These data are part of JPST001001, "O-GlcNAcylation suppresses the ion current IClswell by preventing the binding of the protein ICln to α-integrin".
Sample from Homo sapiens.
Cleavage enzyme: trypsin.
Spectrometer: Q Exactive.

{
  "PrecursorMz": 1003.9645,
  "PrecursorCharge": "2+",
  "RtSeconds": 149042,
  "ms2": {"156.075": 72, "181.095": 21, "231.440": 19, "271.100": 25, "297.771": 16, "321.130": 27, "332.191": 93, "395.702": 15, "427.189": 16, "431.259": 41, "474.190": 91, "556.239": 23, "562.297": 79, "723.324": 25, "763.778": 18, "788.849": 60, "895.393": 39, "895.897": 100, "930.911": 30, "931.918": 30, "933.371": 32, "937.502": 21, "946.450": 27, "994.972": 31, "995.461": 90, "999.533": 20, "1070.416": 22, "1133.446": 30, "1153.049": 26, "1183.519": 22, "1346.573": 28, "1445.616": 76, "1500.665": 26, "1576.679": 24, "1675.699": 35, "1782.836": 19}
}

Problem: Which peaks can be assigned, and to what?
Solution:
ion	m/z
y3	332.191
y4	431.259
y5	562.297
y8	937.502
y16^2+	946.450
b4	474.190
b8	933.371
b9	1070.416
b10	1183.519
b11	1346.573
b12	1445.616
b12^2+	723.324
b13	1576.679
b13^2+	788.849
b15^2+	895.393
b16^2+	930.911
p-18^2+	994.972
p-17^2+	995.461

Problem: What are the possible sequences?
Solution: DRSDC[+57.0215]LGEHLYVMVNAK
Match probability: 99%

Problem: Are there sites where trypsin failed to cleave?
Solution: Missed cleavages: 1; C-terminal to R2.